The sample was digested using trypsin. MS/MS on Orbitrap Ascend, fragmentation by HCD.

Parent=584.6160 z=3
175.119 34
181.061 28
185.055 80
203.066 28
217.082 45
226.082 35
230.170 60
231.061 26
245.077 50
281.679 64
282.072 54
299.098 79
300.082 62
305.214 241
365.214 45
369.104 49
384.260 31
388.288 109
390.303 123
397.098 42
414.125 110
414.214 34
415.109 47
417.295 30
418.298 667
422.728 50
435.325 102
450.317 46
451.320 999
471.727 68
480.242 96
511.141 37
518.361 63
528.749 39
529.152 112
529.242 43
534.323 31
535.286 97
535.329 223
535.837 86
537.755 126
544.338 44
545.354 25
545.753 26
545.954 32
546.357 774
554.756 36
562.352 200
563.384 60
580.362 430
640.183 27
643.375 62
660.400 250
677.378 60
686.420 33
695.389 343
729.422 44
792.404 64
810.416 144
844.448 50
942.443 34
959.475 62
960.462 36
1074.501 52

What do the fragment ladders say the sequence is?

The precursor at m/z 584.6160 with charge 3+ has a neutral mass of 1750.826 Da.

Stepping through the y ions from the C-terminus, beginning from water plus a proton (19.018):
y1 451.320: +432.302 = K(+304.21)
y2 580.362: +129.042 = E
y3 695.389: +115.027 = D
y4 810.416: +115.027 = D
From the final y ion to the full peptide (MH+): 941.42 = an unassigned stretch

b ions: N-terminus first, starting mass one proton (1.007):
b1 418.298: +417.291 = L/I with the terminal +304.21
b2 546.357: +128.059 = Q
b3 660.400: +114.043 = N

b 660.400 plus y 810.416 differs from the neutral mass plus two protons by 282.02 = an unassigned stretch

From these steps alone: [+304.2071]-LQN<282.02>DDEK[+304.2071]. Leu and Ile weigh the same, so both are written L.

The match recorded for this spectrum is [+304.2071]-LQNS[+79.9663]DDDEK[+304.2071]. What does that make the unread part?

- S[+79.9663]D: calculated 282.025, observed 282.02
Its calculated mass is 1750.827 Da, and the precursor gives 1750.826.

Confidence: 99%
Fragment ions: 203.066 -> int(DD-CO), 217.082 -> int(DE-CO), 231.061 -> int(DD), 245.077 -> int(DE), 281.679 -> y2-H2O^2, 305.214 -> tag ion, 390.303 -> a1, 418.298 -> b1, 451.320 -> y1, 518.361 -> a2, 546.357 -> b2, 554.756 -> y7-H3PO4^2, 562.352 -> y2-H2O, 580.362 -> y2, 643.375 -> b3-NH3, 660.400 -> b3, 677.378 -> y3-H2O, 695.389 -> y3, 729.422 -> b4-H3PO4, 792.404 -> y4-H2O, 810.416 -> y4, 844.448 -> b5-H3PO4, 959.475 -> b6-H3PO4, 1074.501 -> b7-H3PO4